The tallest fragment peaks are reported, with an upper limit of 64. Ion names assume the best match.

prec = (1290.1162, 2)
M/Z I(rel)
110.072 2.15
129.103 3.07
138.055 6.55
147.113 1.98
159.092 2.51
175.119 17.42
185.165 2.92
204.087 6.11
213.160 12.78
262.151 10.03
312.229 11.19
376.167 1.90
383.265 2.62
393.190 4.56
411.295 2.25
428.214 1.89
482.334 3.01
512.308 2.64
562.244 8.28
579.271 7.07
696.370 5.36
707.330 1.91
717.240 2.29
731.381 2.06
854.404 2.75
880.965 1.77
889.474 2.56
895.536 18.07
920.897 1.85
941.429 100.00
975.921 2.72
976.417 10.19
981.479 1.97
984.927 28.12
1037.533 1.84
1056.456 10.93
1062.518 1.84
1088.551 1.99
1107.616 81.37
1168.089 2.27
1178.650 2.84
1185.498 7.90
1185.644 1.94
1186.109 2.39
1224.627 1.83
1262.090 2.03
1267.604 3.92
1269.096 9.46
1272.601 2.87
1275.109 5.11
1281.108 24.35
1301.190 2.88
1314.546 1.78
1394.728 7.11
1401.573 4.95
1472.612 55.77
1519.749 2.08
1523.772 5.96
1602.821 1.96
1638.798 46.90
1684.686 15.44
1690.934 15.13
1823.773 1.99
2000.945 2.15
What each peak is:
y1: 175.119
y2: 262.151
y3: 393.190
y4: 579.271
y5: 707.330
y6: 854.404
y7: 941.429
y8: 1056.456
y9: 1185.498
y10: 1314.546
y11: 1401.573
y12: 1472.612
y14: 1684.686
y15++: 920.897
y16++: 984.927
b2: 213.160
b3: 312.229
b4: 411.295
b5: 482.334
b8: 895.536
b10: 1107.616
b11: 1178.650
b13: 1394.728
b14: 1523.772
b15: 1638.798
b18: 2000.945
y3-NH3: 376.167
y4-NH3: 562.244
y15-NH3: 1823.773
y16-H2O++: 975.921
y16-NH3++: 976.417
a2: 185.165
precursor-H2O++: 1281.108
internal VAEQ: 428.214
imm W: 159.092
Call: IVVVAEQRPDASEEDSFQWMSR
Reliability: secure, 99%
Runners-up: none
Mods: none
Calculated mass: 2578.2122 Da
Error: +2.2 ppm
Bonds covered: 19 of 21
Protein: Disco-interacting protein 2 homolog B (DIP2B, Q9P265)

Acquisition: The sample was prepared from Homo sapiens. Conditions of this sample: material: bladder tissue; method: LC-MS/MS, Q Exactive HF. The proteins were cleaved with trypsin. Fragmentation by HCD.